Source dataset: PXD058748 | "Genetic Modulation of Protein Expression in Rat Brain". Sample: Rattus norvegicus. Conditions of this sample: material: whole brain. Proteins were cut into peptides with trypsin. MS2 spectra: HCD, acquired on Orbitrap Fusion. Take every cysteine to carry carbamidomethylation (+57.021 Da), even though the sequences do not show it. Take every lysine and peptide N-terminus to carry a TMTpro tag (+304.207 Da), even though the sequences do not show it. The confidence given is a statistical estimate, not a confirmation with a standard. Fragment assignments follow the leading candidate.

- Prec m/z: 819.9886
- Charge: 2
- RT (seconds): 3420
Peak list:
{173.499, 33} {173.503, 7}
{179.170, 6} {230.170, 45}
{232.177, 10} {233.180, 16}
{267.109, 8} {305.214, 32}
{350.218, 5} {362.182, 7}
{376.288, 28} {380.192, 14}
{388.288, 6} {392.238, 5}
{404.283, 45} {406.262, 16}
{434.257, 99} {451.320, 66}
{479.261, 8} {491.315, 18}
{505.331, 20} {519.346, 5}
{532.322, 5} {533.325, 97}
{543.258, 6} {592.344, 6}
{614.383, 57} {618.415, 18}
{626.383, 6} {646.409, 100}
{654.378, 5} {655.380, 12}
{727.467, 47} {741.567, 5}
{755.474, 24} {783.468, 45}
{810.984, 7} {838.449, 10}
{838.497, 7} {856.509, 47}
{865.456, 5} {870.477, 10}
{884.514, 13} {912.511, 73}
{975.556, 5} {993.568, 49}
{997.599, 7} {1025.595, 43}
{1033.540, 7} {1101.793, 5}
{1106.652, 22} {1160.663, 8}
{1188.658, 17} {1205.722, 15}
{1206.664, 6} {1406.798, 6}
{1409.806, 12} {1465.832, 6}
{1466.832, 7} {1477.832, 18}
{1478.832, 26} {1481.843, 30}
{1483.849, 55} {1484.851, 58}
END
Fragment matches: y1 +K (451.320), y2 +Y (614.383), y3 +L (727.467), y4 +E (856.509), y5 +H (993.568), y6 +L (1106.652), y7 +V (1205.722), b1 +E (434.257), b2 +V (533.325), b3 +L (646.409), b4 +H (783.468), b4++ (392.238), b5 +E (912.511), b6 +L (1025.595), b7 +Y (1188.658), y4-H2O (838.497), y5-H2O (975.556), a1 (406.262), a2 (505.331), a3 (618.415), a4 (755.474), a5 (884.514), a6 (997.599), a7 (1160.663), p-H2O++ (810.984), int(HE) (267.109), int(VLH) (350.218), int(LHE-H2O) (362.182), int(LHE) (380.192), int(VLHE) (479.261), int(HELY) (543.258), tag ion (305.214)
Top candidate: EVLHELYK, probability 99%
PTMs: only the fixed ones
Formula: C64[13C]14H125N13[15N]4O20
Theoretical neutral mass: 1637.9638 Da
Intensity explained: 65%
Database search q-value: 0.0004
Residues whose order the peaks leave open: none